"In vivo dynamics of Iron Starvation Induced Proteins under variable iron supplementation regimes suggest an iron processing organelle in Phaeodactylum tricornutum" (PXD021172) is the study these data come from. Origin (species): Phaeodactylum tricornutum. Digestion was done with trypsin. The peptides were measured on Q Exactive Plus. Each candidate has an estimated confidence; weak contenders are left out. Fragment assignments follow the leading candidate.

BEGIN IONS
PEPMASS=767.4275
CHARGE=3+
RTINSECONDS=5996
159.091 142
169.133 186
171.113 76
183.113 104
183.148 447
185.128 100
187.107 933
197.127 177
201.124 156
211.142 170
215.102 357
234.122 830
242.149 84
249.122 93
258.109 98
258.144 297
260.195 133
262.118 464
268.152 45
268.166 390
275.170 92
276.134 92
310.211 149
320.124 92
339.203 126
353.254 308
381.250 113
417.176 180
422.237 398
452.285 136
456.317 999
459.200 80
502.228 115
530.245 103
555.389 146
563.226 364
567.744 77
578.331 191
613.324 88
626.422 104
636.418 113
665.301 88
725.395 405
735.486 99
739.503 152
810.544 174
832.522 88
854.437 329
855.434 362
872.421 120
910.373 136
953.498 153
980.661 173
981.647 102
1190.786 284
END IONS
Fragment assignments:
456.317,y4
234.122,a2
262.118,b2
268.166,internal PLG
563.226,b4
1190.786,y12
810.544,y8
739.503,y7
310.211,internal PVL
555.389,y5
159.091,Imm-W
910.373,b7
452.285,internal PLGIA
260.195,y2
381.250,internal IPLG
626.422,y6
242.149,internal GIA
Shortlist:
  [+57.0215]-GFWDPSYSIPLGIALAVPVLK, likely, 75%
Neutral mass: 2299.261 Da